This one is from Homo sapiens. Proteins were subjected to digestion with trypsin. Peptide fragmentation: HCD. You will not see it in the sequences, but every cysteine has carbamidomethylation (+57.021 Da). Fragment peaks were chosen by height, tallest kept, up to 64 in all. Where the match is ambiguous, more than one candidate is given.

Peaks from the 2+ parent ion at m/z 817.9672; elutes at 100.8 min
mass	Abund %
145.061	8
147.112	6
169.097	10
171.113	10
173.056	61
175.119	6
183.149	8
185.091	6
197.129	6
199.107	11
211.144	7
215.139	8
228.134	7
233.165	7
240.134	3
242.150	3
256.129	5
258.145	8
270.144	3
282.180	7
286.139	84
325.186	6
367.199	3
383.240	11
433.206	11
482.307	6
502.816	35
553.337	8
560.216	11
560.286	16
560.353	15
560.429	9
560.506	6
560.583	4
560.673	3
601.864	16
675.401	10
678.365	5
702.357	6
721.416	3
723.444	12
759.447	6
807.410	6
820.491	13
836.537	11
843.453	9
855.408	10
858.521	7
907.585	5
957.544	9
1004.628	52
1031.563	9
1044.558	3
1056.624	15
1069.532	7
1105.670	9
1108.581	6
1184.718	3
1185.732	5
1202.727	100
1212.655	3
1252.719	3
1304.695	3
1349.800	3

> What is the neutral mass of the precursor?
1633.920 Da, i.e. (m/z − 1.00728) × 2.

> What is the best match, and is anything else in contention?
1) [Carbamyl]-ELFPTPALLQVHVK (0.99)

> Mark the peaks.
  145.061 a(1)
  147.112 y(1)
  169.097 PA internal
  171.113 PT-CO internal
  173.056 b(1)
  199.107 PT internal
  228.134 QV internal
  242.150 LQ internal
  258.145 a(2)
  270.144 TPA internal
  282.180 PAL internal
  286.139 b(2)
  367.199 PTPA internal
  383.240 y(3)
  433.206 b(3)
  482.307 y(4)
  502.816 y(9)++
  553.337 y(10)++
  601.864 y(11)++
  675.401 y(12)++
  723.444 y(6)
  836.537 y(7)
  907.585 y(8)
  1004.628 y(9)
  1105.670 y(10)
  1184.718 y(11)-H2O
  1202.727 y(11)
  1349.800 y(12)